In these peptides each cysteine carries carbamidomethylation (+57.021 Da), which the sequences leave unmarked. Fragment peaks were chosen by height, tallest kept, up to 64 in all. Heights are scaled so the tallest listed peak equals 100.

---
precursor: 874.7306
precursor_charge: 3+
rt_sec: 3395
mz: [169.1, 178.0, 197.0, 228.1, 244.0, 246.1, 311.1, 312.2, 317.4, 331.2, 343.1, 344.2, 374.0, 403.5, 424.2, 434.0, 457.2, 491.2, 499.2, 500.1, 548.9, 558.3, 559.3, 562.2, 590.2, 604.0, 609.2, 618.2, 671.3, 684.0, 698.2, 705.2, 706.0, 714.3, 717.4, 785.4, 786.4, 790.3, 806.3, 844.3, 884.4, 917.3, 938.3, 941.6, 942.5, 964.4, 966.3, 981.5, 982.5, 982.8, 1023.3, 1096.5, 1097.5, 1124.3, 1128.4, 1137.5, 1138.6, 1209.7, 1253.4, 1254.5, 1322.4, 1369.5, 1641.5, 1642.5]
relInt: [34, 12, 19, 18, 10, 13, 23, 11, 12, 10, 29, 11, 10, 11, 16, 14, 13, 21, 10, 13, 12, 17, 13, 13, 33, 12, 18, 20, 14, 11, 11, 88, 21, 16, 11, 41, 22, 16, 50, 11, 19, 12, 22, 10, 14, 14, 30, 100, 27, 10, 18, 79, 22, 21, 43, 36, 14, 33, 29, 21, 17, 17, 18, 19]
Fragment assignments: 246.1 (y2 +VK), 343.1 (y3 +P), 457.2 (y4 +N), 558.3 (y5 +T), 671.3 (y6 +I), 785.4 (y7 +N), 884.4 (y8 +V), 981.5 (y9 +P), 491.2 (y9 2+), 1096.5 (y10 +D), 548.9 (y10 2+), 1209.7 (y11 +L), 1369.5 (y12 +C), 590.2 (b4), 705.2 (b5 +D), 806.3 (b6 +T), 966.3 (b7 +C), 1023.3 (b8 +G), 1124.3 (b9 +T), 1253.4 (b10 +E), 1641.5 (b13 +CLD), 228.1 (y2-H2O), 964.4 (y9-NH3), 698.2 (b11-H2O 2+), 562.2 (a4), 938.3 (a7), 706.0 (b5 13C), 786.4 (y7 13C), 982.5 (y9 13C), 1097.5 (y10 13C), 1254.5 (b10 13C), 1642.5 (b13 13C)
Possible identities:
#1 RCCLDTCGTECLDPVNITNPVK (0.99)
Chemical formula: C105H176N32O38S4; Theoretical neutral mass: 2621.1706 Da; Precursor mass error: -0.2 ppm; Explained intensity: 64%; Bond coverage: 17 of 21; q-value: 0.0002; Order not shown by the fragments: R1-L4, V21-K22

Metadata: The digestion used trypsin. Precursor fragmentation: HCD. Low-resolution MS/MS; allow 0.5 m/z on fragment masses.